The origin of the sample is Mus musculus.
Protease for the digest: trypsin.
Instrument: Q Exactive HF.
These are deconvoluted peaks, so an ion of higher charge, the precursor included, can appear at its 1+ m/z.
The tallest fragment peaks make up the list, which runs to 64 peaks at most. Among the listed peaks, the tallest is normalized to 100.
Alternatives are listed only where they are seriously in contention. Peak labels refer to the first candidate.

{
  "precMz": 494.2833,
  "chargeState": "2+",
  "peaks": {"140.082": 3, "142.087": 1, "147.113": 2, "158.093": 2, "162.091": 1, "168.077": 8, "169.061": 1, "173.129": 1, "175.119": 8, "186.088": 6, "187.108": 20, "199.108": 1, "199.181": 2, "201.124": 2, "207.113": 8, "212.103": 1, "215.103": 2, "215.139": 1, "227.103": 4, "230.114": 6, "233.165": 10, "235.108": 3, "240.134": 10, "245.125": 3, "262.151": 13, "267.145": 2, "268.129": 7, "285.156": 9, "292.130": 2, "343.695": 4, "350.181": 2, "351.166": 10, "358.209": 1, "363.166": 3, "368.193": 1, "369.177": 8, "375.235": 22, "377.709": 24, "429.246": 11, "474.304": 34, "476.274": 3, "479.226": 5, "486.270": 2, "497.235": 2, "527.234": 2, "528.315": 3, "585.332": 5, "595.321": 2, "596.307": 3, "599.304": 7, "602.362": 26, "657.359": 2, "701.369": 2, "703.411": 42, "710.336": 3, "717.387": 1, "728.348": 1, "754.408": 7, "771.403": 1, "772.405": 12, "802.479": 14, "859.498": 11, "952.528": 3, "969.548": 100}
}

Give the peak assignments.
- 175.119: y1
- 262.151: y2
- 375.235: y3
- 474.304: y4
- 602.362: y5
- 703.411: y6
- 802.479: y7
- 859.498: y8
- 186.088: b2
- 285.156: b3
- 245.125: y2-NH3
- 358.209: y3-NH3
- 585.332: y5-NH3
- 343.695: y6-NH3²⁺
- 168.077: b2-H2O
- 169.061: b2-NH3
- 267.145: b3-H2O
- 268.129: b3-NH3
- 368.193: b4-H2O
- 369.177: b4-NH3
- 497.235: b5-NH3
- 595.321: b6-H2O
- 596.307: b6-NH3
- 158.093: a2
- 173.129: VT-CO internal
- 201.124: VT internal
- 212.103: TQ-H2O internal
- 230.114: TQ internal

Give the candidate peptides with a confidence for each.
QGVTQVLSR, confident

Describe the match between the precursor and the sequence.
Expected m/z 494.2827; deviation +1.2 ppm.

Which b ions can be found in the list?
b2 and b3.

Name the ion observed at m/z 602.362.
The peak at m/z 602.362 belongs to y5, i.e. the last 5 residues (QVLSR), charge 1+.

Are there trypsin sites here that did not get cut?
None present.